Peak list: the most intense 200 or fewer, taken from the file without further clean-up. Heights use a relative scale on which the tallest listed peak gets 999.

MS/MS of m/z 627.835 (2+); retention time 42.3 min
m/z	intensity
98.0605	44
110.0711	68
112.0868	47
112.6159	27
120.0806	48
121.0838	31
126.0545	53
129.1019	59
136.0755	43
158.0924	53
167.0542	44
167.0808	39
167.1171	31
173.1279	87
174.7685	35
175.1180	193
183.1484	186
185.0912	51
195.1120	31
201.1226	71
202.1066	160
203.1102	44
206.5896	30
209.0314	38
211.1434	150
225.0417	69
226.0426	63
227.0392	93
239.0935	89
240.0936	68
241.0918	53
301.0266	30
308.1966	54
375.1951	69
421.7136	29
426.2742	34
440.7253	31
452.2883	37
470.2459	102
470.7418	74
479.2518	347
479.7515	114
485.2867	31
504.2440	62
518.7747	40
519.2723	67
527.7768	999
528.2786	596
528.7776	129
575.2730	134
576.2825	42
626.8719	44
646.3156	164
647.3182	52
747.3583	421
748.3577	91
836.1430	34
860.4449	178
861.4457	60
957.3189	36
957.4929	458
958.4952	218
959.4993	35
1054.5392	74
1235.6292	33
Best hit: LSPPLTAAEAER (near certain)
Molecular formula: C54H91N15O19 | Theoretical neutral mass: 1253.6616 Da | Explained intensity: 78% | Neutral mass: 1253.655 Da | Order not shown by the fragments: L1-S2, A10-E11
What each peak is: 527.78 = y10++ | 528.28 = y10++ isotope | 957.49 = y9 | 747.36 = y7 | 479.25 = y9++ | 958.50 = y9 isotope | 175.12 = y1 | 183.15 = int. PL-CO | 860.44 = y8 | 646.32 = y6 | 211.14 = int. PL | 575.27 = y5 | 528.78 = y10++ 2nd isotope | 479.75 = y9++ isotope | 470.25 = y9-H2O++ | 748.36 = y7 isotope | 173.13 = a2 | 1054.54 = y10 | 470.74 = y9-NH3++ | 201.12 = b2 | 375.20 = y3 | 519.27 = y10-NH3++ | 504.24 = y4 | 861.45 = y8 isotope | 308.20 = int. PPL | 158.09 = y1-NH3 | 647.32 = y6 isotope | 185.09 = int. SP | 112.09 = Imm-R-NH3 | 518.77 = y10-H2O++ | 167.08 = int. SP-H2O | 959.50 = y9 2nd isotope | 195.11 = int. PP | 167.12 = int. PP-CO | 421.71 = y8-H2O++

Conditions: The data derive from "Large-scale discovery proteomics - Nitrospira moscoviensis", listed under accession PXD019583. The analysed material came from Nitrospira moscoviensis. Sample conditions: run type: fraction series; strain: M-1; genome: NZ_CP011801.1; material: cells; medium: NOB mineral salts medium with nitrite; setting: membrane bioreactor, steady state; extract: soluble protein fraction, high pH reversed-phase fractionated; fraction: high pH fraction 8. The proteins underwent trypsin digestion. The instrument in this experiment was Q Exactive.